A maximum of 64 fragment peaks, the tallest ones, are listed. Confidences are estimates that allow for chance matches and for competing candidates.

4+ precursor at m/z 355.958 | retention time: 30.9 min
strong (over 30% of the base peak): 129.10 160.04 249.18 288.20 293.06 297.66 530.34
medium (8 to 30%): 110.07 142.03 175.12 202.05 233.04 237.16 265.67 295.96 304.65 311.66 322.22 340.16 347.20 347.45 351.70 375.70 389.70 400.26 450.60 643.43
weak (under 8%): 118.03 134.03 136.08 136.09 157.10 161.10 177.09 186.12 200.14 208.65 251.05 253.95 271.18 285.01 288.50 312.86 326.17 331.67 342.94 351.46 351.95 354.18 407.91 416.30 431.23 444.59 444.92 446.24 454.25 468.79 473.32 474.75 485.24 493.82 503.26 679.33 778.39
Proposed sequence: AQREHGVLGGKLR [0.99]
Molecular formula: C60H105N23O17
Intensity explained: 48%
Backbone bonds with an ion: 11 of 12
Taxon: Homo sapiens
Annotated peaks:
  129.10 internal GV-CO
  288.20 y2
  530.34 y5
  340.16 b6(2+)
  389.70 b7(2+)
  643.43 y6
  175.12 y1
  322.22 y6(2+)
  450.60 y12(3+)
  110.07 immonium H
  400.26 y8(2+)
  351.70 precursor-NH3(4+)
  265.67 y5(2+)
  237.16 y4(2+)
  311.66 b5(2+)
  473.32 y4
  351.46 precursor-H2O(4+)
  474.75 b9(2+)
  679.33 b6
  407.91 y11(3+)
  351.95 precursor-NH3(4+) 13C
  503.26 b10(2+)
  468.79 y9(2+)
  200.14 y3-NH3(2+)
  446.24 b8(2+)
  157.10 internal GV
  416.30 y3
  312.86 y9(3+)
  778.39 b7
  208.65 y3(2+)
  485.24 b4
  186.12 internal GK
  271.18 y2-NH3

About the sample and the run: The material is from Homo sapiens. Experimental condition: clinical group: acute myeloid leukemia; method: Q Exactive LC-MS/MS. Digestion of the proteins employed trypsin. Fragmentation type: HCD.